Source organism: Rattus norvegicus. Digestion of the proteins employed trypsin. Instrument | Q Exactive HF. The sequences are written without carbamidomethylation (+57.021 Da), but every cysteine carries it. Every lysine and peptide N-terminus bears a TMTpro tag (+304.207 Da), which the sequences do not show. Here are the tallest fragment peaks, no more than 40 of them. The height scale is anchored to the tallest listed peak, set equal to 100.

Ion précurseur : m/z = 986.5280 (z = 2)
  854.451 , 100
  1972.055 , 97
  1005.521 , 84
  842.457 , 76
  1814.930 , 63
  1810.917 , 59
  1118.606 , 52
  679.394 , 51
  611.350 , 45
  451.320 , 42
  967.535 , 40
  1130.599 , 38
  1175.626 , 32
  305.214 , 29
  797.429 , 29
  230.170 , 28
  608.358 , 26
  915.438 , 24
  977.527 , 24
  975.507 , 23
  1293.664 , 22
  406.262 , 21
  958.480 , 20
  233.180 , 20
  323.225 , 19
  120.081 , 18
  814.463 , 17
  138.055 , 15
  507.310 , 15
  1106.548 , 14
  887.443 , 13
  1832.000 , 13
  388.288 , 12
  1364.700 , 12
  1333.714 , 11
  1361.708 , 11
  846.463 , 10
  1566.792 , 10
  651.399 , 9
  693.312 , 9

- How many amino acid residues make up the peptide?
  It has 11 residues.

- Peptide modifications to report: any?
  None.

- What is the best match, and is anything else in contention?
  TTTAYYIGWCK
Estimated probability: 99%

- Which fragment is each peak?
  451.320	y1
611.350	y2
797.429	y3
854.451	y4
967.535	y5
1130.599	y6
1293.664	y7
1364.700	y8
1566.792	y10
406.262	b1
507.310	b2
608.358	b3
679.394	b4
842.457	b5
1005.521	b6
1118.606	b7
1175.626	b8
1361.708	b9
651.399	a4
814.463	a5
1333.714	a9
977.527	precursor-H2O^2
1972.055	precursor
305.214	intact tag

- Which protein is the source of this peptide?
  MICOS complex subunit (Apool, A6IV95), residues 70 to 80 (not unique: other genes encoding it, 1).